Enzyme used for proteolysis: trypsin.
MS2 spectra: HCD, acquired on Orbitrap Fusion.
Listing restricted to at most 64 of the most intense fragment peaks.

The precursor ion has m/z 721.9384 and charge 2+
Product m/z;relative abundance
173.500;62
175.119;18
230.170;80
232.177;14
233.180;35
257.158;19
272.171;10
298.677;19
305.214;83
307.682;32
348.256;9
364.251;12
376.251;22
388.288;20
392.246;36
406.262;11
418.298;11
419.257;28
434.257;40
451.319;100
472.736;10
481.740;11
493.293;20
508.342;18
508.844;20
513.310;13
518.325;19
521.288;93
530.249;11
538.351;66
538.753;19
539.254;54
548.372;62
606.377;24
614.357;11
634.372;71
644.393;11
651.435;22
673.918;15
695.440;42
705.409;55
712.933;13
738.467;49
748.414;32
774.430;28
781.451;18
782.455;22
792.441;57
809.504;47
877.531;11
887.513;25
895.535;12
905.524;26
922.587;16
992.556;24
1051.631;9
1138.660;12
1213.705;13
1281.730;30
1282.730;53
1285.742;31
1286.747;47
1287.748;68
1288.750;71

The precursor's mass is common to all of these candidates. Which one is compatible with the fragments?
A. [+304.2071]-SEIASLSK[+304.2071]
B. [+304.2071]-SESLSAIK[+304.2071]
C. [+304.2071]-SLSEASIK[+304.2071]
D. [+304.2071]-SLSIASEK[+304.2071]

Candidate A.

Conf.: confident, 99%
Ion assignments: 305.21 = tag ion | 364.25 = a1 | 392.25 = b1 | 451.32 = y1 | 493.29 = a2 | 521.29 = b2 | 538.35 = y2 | 606.38 = a3 | 634.37 = b3 | 651.44 = y3 | 705.41 = b4 | 712.93 = precursor-H2O^2+ | 738.47 = y4 | 774.43 = b5-H2O | 792.44 = b5 | 809.50 = y5 | 877.53 = a6 | 887.51 = b6-H2O | 905.52 = b6 | 922.59 = y6 | 992.56 = b7 | 1051.63 = y7